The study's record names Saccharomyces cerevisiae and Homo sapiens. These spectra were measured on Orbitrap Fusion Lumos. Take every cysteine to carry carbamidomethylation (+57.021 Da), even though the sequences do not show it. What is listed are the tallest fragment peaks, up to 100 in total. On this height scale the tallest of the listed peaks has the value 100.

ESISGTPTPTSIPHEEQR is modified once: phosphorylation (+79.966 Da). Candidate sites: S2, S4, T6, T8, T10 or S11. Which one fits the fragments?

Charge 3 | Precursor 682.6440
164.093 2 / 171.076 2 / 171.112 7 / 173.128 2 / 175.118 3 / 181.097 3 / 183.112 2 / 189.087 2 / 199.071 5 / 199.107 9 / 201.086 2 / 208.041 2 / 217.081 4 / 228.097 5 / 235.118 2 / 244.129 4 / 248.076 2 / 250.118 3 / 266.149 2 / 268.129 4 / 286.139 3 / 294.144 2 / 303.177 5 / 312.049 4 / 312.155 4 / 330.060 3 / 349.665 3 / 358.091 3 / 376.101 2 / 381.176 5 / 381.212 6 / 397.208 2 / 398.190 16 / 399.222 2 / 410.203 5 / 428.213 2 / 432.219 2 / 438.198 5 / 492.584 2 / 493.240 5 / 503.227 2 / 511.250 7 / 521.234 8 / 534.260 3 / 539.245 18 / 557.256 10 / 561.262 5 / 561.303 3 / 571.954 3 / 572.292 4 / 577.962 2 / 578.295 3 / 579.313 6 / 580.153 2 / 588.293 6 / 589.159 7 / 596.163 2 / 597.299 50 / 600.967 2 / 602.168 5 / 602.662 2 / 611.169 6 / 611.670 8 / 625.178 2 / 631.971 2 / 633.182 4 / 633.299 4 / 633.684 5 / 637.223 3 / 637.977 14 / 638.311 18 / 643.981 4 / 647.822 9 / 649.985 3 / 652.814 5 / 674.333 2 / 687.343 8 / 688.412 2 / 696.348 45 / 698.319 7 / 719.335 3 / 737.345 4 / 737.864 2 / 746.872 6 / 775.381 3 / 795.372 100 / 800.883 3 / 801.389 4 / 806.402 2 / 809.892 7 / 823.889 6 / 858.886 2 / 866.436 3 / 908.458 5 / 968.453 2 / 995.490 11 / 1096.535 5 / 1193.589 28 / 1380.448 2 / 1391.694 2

S4 is the site: ESIS[+79.9663]GTPTPTSIPHEEQR. Checked against b2+ at 217.081 and y15++ at 858.886: S4 fits, no fit for S2. S4 fits y13++ at 746.872 and y14++ at 775.381; the alternative, T6, fails to. For y11++ at 647.822, y12++ at 696.348 and y13++ at 746.872, S4 gives a match and placement on T8 gives none.

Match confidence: 0.95
Assigned peaks: {"y1+": 175.118, "y2+": 303.177, "y3+": 432.219, "y4+": 561.262, "y5+": 698.319, "y5++": 349.665, "y6+": 795.372, "y6++": 398.190, "y7+": 908.458, "y8+": 995.490, "y9+": 1096.535, "y10+": 1193.589, "y10++": 597.299, "y11++": 647.822, "y12+": 1391.694, "y12++": 696.348, "y13++": 746.872, "y14++": 775.381, "y15++": 858.886, "b2+": 217.081, "y10-H2O++": 588.293, "y12-H2O++": 687.343, "y13-H2O++": 737.864, "y15-H3PO4++": 809.892, "y16-H3PO4++": 866.436, "b2-H2O+": 199.071, "b3-H2O+": 312.155, "b6-H3PO4+": 557.256, "b6-H2O+": 637.223, "a2+": 189.087, "p-H3PO4+++": 649.985, "internal-TP-CO": 171.112, "internal-TP-H2O": 181.097, "internal-TP": 199.107, "internal-PH": 235.118, "internal-PTS-H2O": 268.129, "internal-PTS": 286.139, "internal-TPTP": 397.208, "internal-PTSI": 399.222}